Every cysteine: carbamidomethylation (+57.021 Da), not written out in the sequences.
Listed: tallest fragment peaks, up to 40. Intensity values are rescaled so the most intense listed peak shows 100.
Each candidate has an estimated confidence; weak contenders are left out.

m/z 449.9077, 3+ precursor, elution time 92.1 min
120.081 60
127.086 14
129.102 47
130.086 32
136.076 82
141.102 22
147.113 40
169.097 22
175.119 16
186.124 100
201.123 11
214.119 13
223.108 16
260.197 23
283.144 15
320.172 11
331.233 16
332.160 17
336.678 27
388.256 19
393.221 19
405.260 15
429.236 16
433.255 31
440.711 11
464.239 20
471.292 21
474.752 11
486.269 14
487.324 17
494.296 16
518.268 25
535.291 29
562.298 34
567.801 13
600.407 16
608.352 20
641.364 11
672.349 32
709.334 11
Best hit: NVVSYLHGLM(+15.99)AK (99%)
Modified residues: oxidation on M10
Elemental formula: C60H98N16O17S
Theoretical neutral mass: 1346.7017 Da
Error: -0.3 ppm
Bond coverage: 7 of 11
Order not fixed by the main ion series: N1-V2, G8-A11
Assignments: a2 at 186.124, imm(Y) at 136.076, y1-H2O at 129.102, y1 at 147.113, y6 at 672.349, y1-NH3 at 130.086, y5 at 535.291, y6²⁺ at 336.678, y9²⁺ at 518.268, y5-CH4SO at 471.292, y6-CH4SO at 608.352, y7²⁺ at 393.221, y9-CH4SO²⁺ at 486.269, b2 at 214.119, y10²⁺ at 567.801, y2-NH3 at 201.123, y8²⁺ at 474.752

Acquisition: Sample details: organism: human gut microbiota; material: fecal microbes (stool). The protease used was trypsin. The mass spectrometer used was Orbitrap Fusion, with HCD as the fragmentation method.